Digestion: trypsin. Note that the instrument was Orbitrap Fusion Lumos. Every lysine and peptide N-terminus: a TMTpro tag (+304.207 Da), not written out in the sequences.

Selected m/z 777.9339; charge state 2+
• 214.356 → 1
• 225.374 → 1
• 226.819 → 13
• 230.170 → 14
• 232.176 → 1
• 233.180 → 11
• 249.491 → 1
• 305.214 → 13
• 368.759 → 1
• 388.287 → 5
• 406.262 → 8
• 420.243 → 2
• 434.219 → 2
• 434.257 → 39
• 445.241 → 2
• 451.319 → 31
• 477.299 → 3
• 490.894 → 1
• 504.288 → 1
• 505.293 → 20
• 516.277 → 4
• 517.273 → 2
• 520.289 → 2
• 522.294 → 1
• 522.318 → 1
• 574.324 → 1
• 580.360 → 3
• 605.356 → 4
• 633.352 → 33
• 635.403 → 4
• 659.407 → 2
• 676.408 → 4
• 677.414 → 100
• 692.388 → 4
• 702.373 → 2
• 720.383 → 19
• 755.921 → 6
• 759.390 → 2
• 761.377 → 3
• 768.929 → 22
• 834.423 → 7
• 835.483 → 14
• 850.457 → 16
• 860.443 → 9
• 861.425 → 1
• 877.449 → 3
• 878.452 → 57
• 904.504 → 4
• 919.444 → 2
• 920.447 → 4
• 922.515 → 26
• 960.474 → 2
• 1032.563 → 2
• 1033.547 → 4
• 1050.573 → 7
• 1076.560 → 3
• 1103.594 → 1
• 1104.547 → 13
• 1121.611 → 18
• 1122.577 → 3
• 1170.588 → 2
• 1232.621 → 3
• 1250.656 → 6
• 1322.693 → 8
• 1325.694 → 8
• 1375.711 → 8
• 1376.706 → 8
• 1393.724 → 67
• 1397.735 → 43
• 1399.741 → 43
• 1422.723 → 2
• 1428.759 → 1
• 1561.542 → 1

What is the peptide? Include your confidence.
EAQSGTPEK
Match probability: 99%
Next best: n/a

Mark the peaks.
451.319: y1
580.360: y2
677.414: y3
835.483: y5
922.515: y6
1050.573: y7
1121.611: y8
434.257: b1
505.293: b2
633.352: b3
720.383: b4
878.452: b6
1104.547: b8
659.407: y3-H2O
904.504: y6-H2O
1032.563: y7-H2O
1033.547: y7-NH3
517.273: y7-NH3++
1103.594: y8-H2O
702.373: b4-H2O
759.390: b5-H2O
860.443: b6-H2O
861.425: b6-NH3
406.262: a1
477.299: a2
605.356: a3
692.388: a4
850.457: a6
768.929: prec-H2O++
305.214: intact tag

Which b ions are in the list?
b1, b2, b3, b4, b6 and b8.

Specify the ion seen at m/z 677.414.
m/z 677.414 is assigned as y3, that is, the last 3 residues (PEK), charge 1+.

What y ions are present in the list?
y1, y2, y3, y5, y6, y7 and y8.

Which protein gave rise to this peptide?
PorV/PorQ family protein (Bd3145, Q6MIL0), residues 275 to 283.